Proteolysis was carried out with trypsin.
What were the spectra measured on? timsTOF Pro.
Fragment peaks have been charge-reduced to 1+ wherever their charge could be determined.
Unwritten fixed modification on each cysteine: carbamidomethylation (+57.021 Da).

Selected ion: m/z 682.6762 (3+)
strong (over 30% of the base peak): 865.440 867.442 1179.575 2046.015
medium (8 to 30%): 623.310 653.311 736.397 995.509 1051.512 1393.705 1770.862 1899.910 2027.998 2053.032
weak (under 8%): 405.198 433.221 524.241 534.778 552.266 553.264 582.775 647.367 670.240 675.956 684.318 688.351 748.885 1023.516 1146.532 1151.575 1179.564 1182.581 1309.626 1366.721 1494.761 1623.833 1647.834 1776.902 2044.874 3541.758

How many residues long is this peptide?
It has 16 residues.

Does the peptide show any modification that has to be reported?
Yes; hydroxyisobutyrylation on K11.

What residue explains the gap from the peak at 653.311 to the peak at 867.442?
The gap comes to 214.131. The residue that fits is lysine (K) with hydroxyisobutyrylation, residue mass 214.132.

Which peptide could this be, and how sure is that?
ISHGEVLEWQK(+86.04)TFEEK
Reliability: probable, 90%

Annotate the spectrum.
y3 405.198
b8^2+ 433.221
b5 524.241
y4 552.266
y8-NH3^2+ 582.775
b6 623.310
y5 653.311
b11-H2O^2+ 688.351
b7 736.397
b8 865.440
y6 867.442
y7 995.509
a9 1023.516
b9 1051.512
a10 1151.575
b10 1179.575
b11 1393.705
b12 1494.761
b13-H2O 1623.833
b14 1770.862
b15 1899.910
prec 2046.015